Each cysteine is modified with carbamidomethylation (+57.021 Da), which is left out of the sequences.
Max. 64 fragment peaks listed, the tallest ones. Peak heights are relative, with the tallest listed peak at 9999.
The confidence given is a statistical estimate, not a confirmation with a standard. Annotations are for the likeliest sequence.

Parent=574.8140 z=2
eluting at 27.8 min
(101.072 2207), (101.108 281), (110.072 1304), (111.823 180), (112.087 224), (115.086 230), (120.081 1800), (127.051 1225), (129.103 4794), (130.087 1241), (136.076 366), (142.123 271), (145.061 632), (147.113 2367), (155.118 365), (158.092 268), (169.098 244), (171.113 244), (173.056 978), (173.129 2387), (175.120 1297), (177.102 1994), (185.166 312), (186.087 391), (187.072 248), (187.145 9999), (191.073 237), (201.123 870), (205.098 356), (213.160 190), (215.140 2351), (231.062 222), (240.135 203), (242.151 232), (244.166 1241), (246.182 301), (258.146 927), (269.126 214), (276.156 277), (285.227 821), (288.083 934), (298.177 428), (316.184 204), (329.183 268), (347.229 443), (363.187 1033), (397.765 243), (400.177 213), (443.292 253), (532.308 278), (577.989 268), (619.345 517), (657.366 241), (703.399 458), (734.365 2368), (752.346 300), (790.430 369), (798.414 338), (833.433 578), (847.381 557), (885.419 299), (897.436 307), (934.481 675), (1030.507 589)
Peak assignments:
mz,ion
147.11,y1
246.18,y2
347.23,y3
532.31,y5
619.35,y6
734.37,y7
833.43,y8
934.48,y9
215.14,b2
316.18,b3
129.10,y1-H2O
130.09,y1-NH3
258.15,y5-NH3 2+
298.18,b3-H2O
885.42,b9-H2O
187.15,a2
127.05,internal SG-H2O
145.06,internal SG
158.09,internal GQ-CO
173.13,internal TV-CO
186.09,internal GQ
201.12,internal TV
329.18,internal QTV
101.07,imm(Q)
101.11,imm(K)
Sequence: TLTVDSGQTVK
Probability correct: 0.99
Modifications: none
Molecular formula: C48H85N13O19
Calculated monoisotopic mass: 1147.6085 Da
Error: +4.3 ppm
Explained intensity: 64%
Backbone bonds with an ion: 8 of 10
Order not shown by the fragments: T1-L2, G7-Q8

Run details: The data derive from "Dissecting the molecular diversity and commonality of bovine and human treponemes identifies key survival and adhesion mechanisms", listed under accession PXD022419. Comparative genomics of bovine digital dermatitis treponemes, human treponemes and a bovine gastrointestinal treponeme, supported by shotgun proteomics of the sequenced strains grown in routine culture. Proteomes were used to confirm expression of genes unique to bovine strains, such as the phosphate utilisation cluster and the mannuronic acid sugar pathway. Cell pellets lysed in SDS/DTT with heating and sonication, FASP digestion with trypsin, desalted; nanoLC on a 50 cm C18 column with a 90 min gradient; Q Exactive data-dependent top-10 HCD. The sample: material: cell pellet. Digestion of the proteins employed trypsin. Data acquired on Q Exactive.